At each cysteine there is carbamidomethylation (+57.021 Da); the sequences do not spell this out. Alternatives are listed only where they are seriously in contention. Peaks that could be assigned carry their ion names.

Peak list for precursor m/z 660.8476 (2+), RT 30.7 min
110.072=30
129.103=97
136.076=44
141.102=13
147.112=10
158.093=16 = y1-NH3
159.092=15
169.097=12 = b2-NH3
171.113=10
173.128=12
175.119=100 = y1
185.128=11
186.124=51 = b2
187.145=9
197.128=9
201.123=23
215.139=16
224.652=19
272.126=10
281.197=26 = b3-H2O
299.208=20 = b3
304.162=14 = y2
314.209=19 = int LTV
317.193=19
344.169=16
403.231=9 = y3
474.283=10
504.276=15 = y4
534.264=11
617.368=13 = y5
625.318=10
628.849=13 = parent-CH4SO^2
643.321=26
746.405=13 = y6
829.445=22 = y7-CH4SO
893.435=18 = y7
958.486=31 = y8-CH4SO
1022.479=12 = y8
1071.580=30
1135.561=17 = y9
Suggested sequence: GKLEM[Oxidation]ELTVER
Certainty: near certain, 99%
Other possibilities: n/a
PTMs: oxidation on M5; Calculated mass: 1319.6755 Da; Precursor mass error: +3.9 ppm; Protein: DNA-directed RNA polymerase subunit alpha (rpoA, A0ABY6IA33); Position in protein: 132-142; Organism: Streptomyces peucetius; Measured neutral mass: 1319.681 Da

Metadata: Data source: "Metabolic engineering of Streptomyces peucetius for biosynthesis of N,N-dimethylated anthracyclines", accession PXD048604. The sample was prepared from Streptomyces peucetius subsp. caesius. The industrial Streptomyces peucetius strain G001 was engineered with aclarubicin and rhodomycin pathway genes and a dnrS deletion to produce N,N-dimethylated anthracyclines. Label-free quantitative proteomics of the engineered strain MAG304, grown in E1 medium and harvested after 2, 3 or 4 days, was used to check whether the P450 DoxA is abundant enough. Digestion: trypsin. Precursors were fragmented using HCD; instrument: Q Exactive HF.